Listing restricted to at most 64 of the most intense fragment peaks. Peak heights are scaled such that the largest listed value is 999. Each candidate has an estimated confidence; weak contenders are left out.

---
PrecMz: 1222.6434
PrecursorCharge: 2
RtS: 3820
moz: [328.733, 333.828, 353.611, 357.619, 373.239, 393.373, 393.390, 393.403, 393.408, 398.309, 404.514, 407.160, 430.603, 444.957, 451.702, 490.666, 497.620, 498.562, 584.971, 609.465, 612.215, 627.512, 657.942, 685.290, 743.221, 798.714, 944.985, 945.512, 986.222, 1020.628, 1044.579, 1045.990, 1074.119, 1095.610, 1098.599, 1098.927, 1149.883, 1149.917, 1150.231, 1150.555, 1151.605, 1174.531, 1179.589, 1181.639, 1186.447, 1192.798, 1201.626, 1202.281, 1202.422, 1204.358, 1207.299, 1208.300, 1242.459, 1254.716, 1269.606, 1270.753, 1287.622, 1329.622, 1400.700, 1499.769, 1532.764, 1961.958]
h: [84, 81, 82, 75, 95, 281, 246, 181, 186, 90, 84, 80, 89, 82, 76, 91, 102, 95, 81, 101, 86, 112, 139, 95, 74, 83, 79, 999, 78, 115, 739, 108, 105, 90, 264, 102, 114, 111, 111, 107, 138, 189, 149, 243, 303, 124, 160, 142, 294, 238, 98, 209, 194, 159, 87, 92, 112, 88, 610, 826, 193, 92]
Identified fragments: 945.512 (y_9) | 1044.579 (y_10 +V) | 1270.753 (y_12 +LI) | 1151.605 (y_22²⁺) | 1174.531 (b_11) | 1287.622 (b_12 +L) | 1400.700 (b_13 +I) | 1499.769 (b_14 +V) | 1269.606 (b_12-H2O)
Top hit: [Carbamyl]-VFDGELQEGGVLIVPQNFAVAAK - very low, 30%; or anything else - moderate, 70%
Observed mass: 2443.272 Da

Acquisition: The digesting enzyme was trypsin. The mass spectrometer used was LTQ Orbitrap, with CID as the fragmentation method.